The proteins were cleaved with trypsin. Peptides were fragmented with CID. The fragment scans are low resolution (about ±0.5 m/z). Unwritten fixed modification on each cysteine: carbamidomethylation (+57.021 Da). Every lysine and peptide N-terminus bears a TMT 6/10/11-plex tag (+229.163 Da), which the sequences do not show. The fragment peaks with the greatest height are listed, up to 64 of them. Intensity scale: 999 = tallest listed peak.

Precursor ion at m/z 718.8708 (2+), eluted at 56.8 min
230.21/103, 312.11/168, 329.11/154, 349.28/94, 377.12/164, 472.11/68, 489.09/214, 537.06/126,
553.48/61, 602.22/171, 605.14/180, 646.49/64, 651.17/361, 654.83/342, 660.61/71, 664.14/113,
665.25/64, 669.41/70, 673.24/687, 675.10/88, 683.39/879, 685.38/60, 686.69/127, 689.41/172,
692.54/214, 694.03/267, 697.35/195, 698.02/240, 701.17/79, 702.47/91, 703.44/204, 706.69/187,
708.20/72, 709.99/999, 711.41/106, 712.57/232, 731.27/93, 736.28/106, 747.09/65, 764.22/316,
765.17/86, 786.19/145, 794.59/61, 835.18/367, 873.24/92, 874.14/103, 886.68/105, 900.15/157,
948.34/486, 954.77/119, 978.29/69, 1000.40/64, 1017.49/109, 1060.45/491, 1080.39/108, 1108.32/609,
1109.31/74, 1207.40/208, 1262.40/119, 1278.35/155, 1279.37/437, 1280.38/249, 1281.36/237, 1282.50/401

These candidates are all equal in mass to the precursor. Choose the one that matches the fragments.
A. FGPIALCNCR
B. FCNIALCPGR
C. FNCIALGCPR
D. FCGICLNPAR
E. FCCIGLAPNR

Answer: B (FCNIALCPGR). b and y ion matches: 3 for A, 15 for B, 11 for C, 5 for D and 6 for E.

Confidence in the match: 99%
Peak identities:
312.11,y3-NH3
329.11,y3
377.12,b1
472.11,y4-NH3
489.09,y4
537.06,b2
602.22,y5
651.17,b3
673.24,y6
709.99,p-H2O++
736.28,a4
747.09,b4-NH3
764.22,b4
765.17,b4 M+1
786.19,y7
835.18,b5
948.34,b6
1060.45,y9
1080.39,a7
1108.32,b7
1109.31,b7 M+1
1262.40,b9